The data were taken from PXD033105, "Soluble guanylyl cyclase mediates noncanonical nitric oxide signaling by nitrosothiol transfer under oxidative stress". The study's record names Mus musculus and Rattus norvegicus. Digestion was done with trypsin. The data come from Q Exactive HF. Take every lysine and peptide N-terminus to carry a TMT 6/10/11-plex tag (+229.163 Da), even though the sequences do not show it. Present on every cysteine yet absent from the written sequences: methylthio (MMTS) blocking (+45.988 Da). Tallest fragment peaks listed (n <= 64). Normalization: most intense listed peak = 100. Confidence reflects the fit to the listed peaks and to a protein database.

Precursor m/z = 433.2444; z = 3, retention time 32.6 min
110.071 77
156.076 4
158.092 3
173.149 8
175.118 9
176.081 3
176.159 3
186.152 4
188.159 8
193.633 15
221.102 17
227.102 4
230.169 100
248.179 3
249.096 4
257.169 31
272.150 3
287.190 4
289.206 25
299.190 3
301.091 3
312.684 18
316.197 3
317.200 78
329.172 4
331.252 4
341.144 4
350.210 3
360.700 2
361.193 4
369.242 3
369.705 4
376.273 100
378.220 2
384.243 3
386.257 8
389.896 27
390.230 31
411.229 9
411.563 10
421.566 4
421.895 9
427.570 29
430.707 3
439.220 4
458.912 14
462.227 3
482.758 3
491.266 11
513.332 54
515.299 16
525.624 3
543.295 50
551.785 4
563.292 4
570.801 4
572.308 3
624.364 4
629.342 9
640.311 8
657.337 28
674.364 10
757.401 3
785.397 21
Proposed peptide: SPENQHK, 99%
Formula: C50[13C]8H94N14[15N]2O17
Precursor error: -6.0 ppm
Intensity explained: 72%
Bond coverage: 5 of 6
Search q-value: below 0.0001
Identified fragments: 110.071: imm(H) | 227.102: internal PE | 230.169: tag ion | 257.169: y2++ | 289.206: a1 | 312.684: y3-NH3++ | 317.200: b1 | 341.144: internal PEN | 369.705: y4-NH3++ | 376.273: y1 | 378.220: y4++ | 386.257: a2 | 427.570: parent-NH3+++ | 482.758: y6-NH3++ | 491.266: y6++ | 513.332: y2 | 515.299: a3 | 543.295: b3 | 624.364: y3-NH3 | 629.342: a4 | 640.311: b4-NH3 | 657.337: b4 | 757.401: a5 | 785.397: b5